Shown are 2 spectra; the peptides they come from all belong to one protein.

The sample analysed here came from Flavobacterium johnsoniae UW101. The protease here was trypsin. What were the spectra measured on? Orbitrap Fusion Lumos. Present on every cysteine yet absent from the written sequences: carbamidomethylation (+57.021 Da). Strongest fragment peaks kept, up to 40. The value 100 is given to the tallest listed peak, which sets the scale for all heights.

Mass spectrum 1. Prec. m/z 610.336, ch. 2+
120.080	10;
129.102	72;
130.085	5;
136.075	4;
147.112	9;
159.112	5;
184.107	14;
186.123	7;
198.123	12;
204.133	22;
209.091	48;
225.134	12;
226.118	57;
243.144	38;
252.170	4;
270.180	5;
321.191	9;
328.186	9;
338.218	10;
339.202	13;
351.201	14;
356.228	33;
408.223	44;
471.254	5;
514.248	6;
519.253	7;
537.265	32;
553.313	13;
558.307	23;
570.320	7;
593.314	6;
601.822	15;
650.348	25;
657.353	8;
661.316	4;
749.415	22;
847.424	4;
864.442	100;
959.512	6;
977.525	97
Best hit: NKIDVIEGFGK
Confidence: very strong
Fragment annotation: 120.080 is imm. F; 129.102 is y1-H2O; 130.085 is y1-NH3; 147.112 is y1; 186.123 is y2-H2O; 204.133 is y2; 225.134 is b2-H2O; 226.118 is b2-NH3; 243.144 is b2; 328.186 is internal-IDV; 338.218 is b3-H2O; 339.202 is b3-NH3; 351.201 is y3; 356.228 is b3; 408.223 is y4; 471.254 is b4; 519.253 is y5-H2O; 537.265 is y5; 553.313 is y10++; 570.320 is b5; 601.822 is precursor-NH3++; 650.348 is y6; 749.415 is y7; 847.424 is y8-NH3; 864.442 is y8; 959.512 is y9-H2O; 977.525 is y9

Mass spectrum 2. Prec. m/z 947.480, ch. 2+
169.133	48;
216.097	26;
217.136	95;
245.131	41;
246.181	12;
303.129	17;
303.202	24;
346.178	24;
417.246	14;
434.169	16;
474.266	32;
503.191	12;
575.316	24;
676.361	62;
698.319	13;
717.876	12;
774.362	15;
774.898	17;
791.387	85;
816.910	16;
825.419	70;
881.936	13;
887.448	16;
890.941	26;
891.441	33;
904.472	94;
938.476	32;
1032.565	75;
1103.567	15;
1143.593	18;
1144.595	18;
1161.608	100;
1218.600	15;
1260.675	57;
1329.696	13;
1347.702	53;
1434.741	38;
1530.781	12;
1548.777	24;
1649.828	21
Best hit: IMTNSSVEKIDTTGNGVK
Confidence: very strong
Fragment annotation: 216.097 is internal-TN; 217.136 is a2; 245.131 is b2; 246.181 is y2; 303.129 is internal-TNS; 303.202 is y3; 346.178 is b3; 417.246 is y4; 434.169 is internal-MTNS; 474.266 is y5; 575.316 is y6; 676.361 is y7; 717.876 is y14++; 774.362 is y8-NH3; 774.898 is y15++; 791.387 is y8; 816.910 is y16-NH3++; 825.419 is y16++; 881.936 is y17-H2O++; 887.448 is y9-NH3; 890.941 is y17++; 891.441 is y17++ M+1; 904.472 is y9; 938.476 is precursor-H2O++; 1032.565 is y10; 1103.567 is b10; 1143.593 is y11-H2O; 1144.595 is y11-H2O M+1; 1161.608 is y11; 1218.600 is b11; 1260.675 is y12; 1329.696 is y13-H2O; 1347.702 is y13; 1434.741 is y14; 1530.781 is y15-H2O; 1548.777 is y15; 1649.828 is y16

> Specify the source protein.
Dihydrolipoyl dehydrogenase (Fjoh_4676, A5FAU2).

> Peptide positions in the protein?
NKIDVIEGFGK (103-113), IMTNSSVEKIDTTGNGVK (229-246).

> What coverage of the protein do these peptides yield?
29 of 462 residues; coverage 6%.